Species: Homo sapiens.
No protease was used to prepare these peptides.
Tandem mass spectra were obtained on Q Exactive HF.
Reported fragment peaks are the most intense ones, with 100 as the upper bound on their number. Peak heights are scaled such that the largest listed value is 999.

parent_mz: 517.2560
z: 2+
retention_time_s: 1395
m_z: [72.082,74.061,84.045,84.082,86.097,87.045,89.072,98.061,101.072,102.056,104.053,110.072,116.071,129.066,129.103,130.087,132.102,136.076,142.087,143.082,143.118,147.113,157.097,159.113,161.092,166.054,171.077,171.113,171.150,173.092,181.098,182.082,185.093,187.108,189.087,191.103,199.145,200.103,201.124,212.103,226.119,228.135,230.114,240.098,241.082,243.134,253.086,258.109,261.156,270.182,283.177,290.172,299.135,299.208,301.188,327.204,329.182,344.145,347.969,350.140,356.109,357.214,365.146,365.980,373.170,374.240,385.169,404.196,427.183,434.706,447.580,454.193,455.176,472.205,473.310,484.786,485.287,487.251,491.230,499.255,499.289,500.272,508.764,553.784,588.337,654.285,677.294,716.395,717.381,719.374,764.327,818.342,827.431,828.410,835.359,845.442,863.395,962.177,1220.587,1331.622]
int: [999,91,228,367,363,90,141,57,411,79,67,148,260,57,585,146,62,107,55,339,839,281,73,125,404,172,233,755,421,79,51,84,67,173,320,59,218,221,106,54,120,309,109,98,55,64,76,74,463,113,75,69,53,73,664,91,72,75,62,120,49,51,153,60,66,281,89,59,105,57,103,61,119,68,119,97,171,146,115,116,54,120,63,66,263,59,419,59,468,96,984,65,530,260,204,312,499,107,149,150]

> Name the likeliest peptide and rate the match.
- AVVSGESCPGK, 0.90

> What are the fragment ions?
147.113 → y1
301.188 → y3
404.196 → y4
491.230 → y5
677.294 → y7
764.327 → y8
863.395 → y9
171.113 → b2
270.182 → b3
357.214 → b4
129.103 → y1-H2O
130.087 → y1-NH3
187.108 → y2-NH3
283.177 → y3-H2O
143.118 → a2
373.170 → int(VSGE)
72.082 → imm(V)
84.045 → imm(E-H2O)
84.082 → imm(K-NH3)
102.056 → imm(E)
Probable co-eluting peptide: STQEDVINK (2+, m/z 517.26): b2 189.087, y2 261.156, y3 374.240, y4 473.310, y5 588.337, y6 717.381, y7 845.442